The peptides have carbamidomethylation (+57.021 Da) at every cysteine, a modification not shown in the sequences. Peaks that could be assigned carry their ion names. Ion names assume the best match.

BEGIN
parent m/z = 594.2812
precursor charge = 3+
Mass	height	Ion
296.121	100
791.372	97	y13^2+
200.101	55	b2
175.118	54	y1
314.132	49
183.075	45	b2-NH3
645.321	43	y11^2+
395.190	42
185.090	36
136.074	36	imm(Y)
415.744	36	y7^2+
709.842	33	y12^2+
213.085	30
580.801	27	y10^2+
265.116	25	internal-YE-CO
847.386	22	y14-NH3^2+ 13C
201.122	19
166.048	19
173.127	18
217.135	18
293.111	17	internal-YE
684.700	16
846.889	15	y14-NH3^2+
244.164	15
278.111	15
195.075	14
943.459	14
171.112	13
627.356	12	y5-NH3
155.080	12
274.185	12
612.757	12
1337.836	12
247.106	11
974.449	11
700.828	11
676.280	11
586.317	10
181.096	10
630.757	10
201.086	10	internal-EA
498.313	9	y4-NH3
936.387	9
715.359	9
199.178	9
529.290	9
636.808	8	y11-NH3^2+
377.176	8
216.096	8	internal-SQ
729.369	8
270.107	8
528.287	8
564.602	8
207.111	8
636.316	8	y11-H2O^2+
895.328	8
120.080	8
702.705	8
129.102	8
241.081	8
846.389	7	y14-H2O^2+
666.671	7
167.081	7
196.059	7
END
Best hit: AQYEESQDSVEALRR
Match probability: 0.90
Competing matches: n/a
Chemical formula: C73H117N23O29 | Mass error: -9.5 ppm | Matched intensity: 45% | Bond coverage: 6 of 14 | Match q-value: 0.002 | Observed mass: 1779.822 Da | Stretches of unproven order: A1-Q2, S6-D8, S9-R14

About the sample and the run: Organism of origin: Mytilus galloprovincialis. Marine mussels were exposed for 3 days to benzo[a]pyrene, fullerene (nC60) or mixtures of benzo[a]pyrene with 1 mg/L nC60, against a DMSO vehicle control, to study the interaction of the two contaminants. Label-free shotgun proteomics of digestive gland tissue (3 pooled mussels per replicate) was used alongside DNA damage biomarkers and chemical uptake measurements. The sample: material: digestive gland. Proteins were digested with trypsin. Acquisition instrument: LTQ Orbitrap Velos.